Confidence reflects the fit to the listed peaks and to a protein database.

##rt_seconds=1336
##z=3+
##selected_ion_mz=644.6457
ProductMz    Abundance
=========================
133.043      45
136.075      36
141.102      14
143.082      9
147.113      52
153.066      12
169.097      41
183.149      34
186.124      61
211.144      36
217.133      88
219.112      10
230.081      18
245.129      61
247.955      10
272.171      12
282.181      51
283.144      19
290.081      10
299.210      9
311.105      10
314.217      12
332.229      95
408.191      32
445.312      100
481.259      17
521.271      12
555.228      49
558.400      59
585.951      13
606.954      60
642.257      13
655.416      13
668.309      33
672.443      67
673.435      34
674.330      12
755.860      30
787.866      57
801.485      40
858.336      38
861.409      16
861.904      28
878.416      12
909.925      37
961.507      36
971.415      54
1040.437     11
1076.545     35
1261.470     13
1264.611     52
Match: IPFYM[Oxidation]STDC[Carbamidomethyl]ENLLK[Carbamidomethyl]K
Posterior probability: 85%
Theoretical neutral mass: 1930.9169 Da | Intensity explained: 77% | Bond coverage: 13 of 14 | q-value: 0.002 | Order taken from the database: S6-T7
Matched peaks:
y3: 445.312
y2: 332.229
int(PF-CO): 217.133
y5: 672.443
int(PF): 245.129
y14+++: 606.954
y4: 558.400
y12++: 787.866
b8: 971.415
y10: 1264.611
y1: 147.113
int(PFYM[Oxidation]): 555.228
C(cam) immonium: 133.043
y6: 801.485
y14++: 909.925
Y immonium: 136.075
b2: 211.144
y7: 961.507
y8: 1076.545
a2: 183.149
b5: 668.309
int(PFY): 408.191
y12-CH4SO++: 755.860
y13++ M+1: 861.904
y7++: 481.259
y13++: 861.409
y5-NH3: 655.416
int(PFYM[Oxidation]S): 642.257
y2-H2O: 314.217
b4: 521.271
int(YM[Oxidation]): 311.105
int(C[Carbamidomethyl]E): 290.081
int(LK[Carbamidomethyl]): 299.210

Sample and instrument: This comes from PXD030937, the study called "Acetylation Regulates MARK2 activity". Taxon: Homo sapiens. MARK2-KR immunoprecipitated from transfected 293A cells, SDS-PAGE, band excised, reduced, alkylated, in-gel trypsin digested, C18 desalted; Easy nLC 1200, PepMap C18 25 cm, 60 min gradient, Q Exactive HF DDA top15 HCD; Proteome Discoverer search with phospho and acetyl variable modifications. The sample: strain: 293A; material: immunopurified MARK2 gel band from transfected cells; genotype: MARK2-K82R (kinase inactive) overexpression. Peptides were generated by digestion with trypsin. Mass spectrometer: Q Exactive HF. Fragmentation method: HCD.